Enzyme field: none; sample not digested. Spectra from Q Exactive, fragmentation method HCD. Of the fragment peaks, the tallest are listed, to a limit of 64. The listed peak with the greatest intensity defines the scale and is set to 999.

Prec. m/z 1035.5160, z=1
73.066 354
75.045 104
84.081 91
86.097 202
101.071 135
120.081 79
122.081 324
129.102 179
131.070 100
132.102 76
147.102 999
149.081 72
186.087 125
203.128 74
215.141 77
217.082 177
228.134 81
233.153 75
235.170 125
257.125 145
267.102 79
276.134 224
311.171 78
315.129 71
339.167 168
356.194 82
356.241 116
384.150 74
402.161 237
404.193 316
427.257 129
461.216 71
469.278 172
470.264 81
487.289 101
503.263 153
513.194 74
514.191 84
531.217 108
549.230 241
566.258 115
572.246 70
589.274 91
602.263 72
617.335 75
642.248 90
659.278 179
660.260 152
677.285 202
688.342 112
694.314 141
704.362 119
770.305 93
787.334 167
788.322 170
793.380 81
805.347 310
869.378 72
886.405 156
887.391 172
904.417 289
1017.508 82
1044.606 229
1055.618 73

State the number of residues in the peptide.
9 residues long.

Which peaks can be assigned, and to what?
132.102 y(1)
487.289 y(4)
217.082 b(2)
402.161 b(4)
549.230 b(5)
677.285 b(6)
805.347 b(7)
904.417 b(8)
469.278 y(4)-18
470.264 y(4)-17
617.335 y(5)-17
384.150 b(4)-18
531.217 b(5)-18
659.278 b(6)-18
660.260 b(6)-17
787.334 b(7)-18
788.322 b(7)-17
886.405 b(8)-18
887.391 b(8)-17
1017.508 prec-18
315.129 internal EGQ
356.194 internal QQV
404.193 internal QFQ
461.216 internal GQFQ
503.263 internal FQQV
86.097 immonium L/I
101.071 immonium Q
120.081 immonium F

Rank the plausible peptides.
SEGQFQQVL
Confidence: 0.99